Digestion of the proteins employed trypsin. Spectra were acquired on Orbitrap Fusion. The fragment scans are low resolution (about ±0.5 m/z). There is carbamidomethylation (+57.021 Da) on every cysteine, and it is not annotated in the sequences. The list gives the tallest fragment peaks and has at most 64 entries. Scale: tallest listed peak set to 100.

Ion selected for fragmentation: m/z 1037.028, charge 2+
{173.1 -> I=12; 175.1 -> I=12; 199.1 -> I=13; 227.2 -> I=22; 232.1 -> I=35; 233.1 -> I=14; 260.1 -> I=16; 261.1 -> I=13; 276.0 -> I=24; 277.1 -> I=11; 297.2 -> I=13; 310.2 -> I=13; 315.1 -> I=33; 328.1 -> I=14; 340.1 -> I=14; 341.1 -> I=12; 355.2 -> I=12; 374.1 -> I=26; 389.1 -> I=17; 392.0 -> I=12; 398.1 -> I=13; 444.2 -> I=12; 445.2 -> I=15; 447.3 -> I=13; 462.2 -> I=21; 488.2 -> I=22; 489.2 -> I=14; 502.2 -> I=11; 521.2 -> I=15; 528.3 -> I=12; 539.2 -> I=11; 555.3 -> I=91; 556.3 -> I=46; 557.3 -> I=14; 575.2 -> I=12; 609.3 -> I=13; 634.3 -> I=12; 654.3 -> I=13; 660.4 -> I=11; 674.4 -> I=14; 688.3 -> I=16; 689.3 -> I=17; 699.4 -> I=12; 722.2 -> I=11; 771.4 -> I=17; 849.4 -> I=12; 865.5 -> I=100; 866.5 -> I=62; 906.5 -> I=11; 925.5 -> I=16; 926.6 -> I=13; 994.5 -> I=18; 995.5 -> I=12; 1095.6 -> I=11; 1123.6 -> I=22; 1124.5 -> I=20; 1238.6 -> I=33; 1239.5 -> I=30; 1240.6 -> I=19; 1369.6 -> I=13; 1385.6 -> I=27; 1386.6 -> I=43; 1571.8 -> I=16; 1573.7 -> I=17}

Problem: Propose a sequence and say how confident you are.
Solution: IIM(ox)QWFDEEPNVPLLGR
Match probability: 99%

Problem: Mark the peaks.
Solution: 175.1 [y1]; 232.1 [y2]; 555.3 [y5]; 654.3 [y6]; 865.5 [y8]; 994.5 [y9]; 1123.6 [y10]; 1238.6 [y11]; 1385.6 [y12]; 1571.8 [y13]; 227.2 [b2]; 374.1 [b3]; 502.2 [b4]; 688.3 [b5]; 328.1 [y3-NH3]; 199.1 [a2]; 660.4 [a5]; 866.5 [y8 isotope]; 995.5 [y9 isotope]; 1239.5 [y11 isotope]

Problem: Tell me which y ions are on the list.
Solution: y1, y2, y5, y6, y8, y9, y10, y11, y12 and y13.

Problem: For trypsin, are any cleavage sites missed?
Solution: None.

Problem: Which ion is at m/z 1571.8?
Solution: The m/z 1571.8 peak is y13, meaning the last 13 residues (WFDEEPNVPLLGR), charge 1+.

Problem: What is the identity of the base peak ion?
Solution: m/z 865.5 represents y8, namely the last 8 residues (PNVPLLGR), charge 1+.